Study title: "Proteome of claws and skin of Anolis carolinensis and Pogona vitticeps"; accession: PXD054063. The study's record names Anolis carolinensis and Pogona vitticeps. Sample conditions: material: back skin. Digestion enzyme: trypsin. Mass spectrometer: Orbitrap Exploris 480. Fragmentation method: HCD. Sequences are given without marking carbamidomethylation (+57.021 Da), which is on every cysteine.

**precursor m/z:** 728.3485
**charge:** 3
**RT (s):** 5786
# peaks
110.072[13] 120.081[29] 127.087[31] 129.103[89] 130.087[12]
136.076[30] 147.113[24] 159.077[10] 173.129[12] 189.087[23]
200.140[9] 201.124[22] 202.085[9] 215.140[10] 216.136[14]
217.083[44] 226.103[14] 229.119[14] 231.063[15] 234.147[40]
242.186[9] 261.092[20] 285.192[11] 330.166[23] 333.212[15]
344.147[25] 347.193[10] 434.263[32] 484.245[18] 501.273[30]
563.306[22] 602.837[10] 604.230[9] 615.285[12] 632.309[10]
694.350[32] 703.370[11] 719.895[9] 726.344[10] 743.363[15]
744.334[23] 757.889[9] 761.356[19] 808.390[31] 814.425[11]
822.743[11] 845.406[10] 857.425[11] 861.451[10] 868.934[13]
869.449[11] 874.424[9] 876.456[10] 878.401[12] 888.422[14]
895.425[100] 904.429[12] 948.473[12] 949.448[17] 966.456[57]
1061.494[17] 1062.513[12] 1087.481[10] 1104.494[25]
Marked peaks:
  147.113 y1
  234.147 y2
  333.212 y3
  434.263 y4
  563.306 y5
  694.350 y6
  808.390 y7
  895.425 y8
  966.456 y9
  217.083 b2
  330.166 b3
  501.273 b4
  632.309 b5
  761.356 b6
  874.424 b7
  1104.494 b9
  129.103 y1-H2O
  130.087 y1-NH3
  216.136 y2-H2O
  878.401 y8-NH3
  949.448 y9-NH3
  1062.513 y10-NH3
  484.245 b4-NH3
  615.285 b5-NH3
  744.334 b6-NH3
  1087.481 b9-NH3
  189.087 a2
  159.077 internal AS
  173.129 internal TV-CO
  201.124 internal TV
  202.085 internal SN
  229.119 internal ID
  231.063 internal DD
  261.092 internal ME
  285.192 internal LK[Carbamyl]
  344.147 internal IDD
Plausible peptides:
- SELK[Carbamyl]MEIDDLASNMETVSK	90%
Modified residues: carbamylation on K4
Formula: C89H151N23O36S2
Calculated monoisotopic mass: 2182.0134 Da
Error: +4.7 ppm
Cleavages seen: 16 of 18
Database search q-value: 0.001
Neutral mass: 2182.024 Da
Stretches of unproven order: S1-E2